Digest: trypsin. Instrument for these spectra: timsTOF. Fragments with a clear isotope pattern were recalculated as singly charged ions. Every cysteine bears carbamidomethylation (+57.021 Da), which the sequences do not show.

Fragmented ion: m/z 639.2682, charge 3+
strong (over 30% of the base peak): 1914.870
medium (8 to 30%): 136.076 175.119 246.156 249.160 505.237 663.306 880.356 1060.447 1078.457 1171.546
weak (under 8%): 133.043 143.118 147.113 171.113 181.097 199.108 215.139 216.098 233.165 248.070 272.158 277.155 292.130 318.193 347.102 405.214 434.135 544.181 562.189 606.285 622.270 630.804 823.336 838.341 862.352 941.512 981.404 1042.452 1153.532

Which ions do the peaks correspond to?
175.119 (y1 +R); 246.156 (y2 +A); 181.097 (y3^2 +D); 505.237 (y5 +GS); 606.285 (y6 +T); 663.306 (y7 +G); 823.336 (y8 +C); 880.356 (y9 +G); 981.404 (y10 +T); 1078.457 (y11 +P); 277.155 (b2 +LY); 405.214 (b3 +Q); 838.341 (b7); 216.098 (y4-NH3^2); 862.352 (y9-H2O); 1060.447 (y11-H2O); 249.160 (a2); 171.113 (internal PT-CO); 199.108 (internal PT); 248.070 (internal SC); 292.130 (internal YQ); 347.102 (internal CAD); 434.135 (internal SCAD); 133.043 (Imm-C(cam)); 136.076 (Imm-Y)

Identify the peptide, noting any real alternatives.
LYQSCADPTGCGTGSDAR (almost certain, 99%)

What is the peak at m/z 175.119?
The ion y1 accounts for m/z 175.119: the last residue (R), charge 1+.

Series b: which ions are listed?
b2, b3 and b7.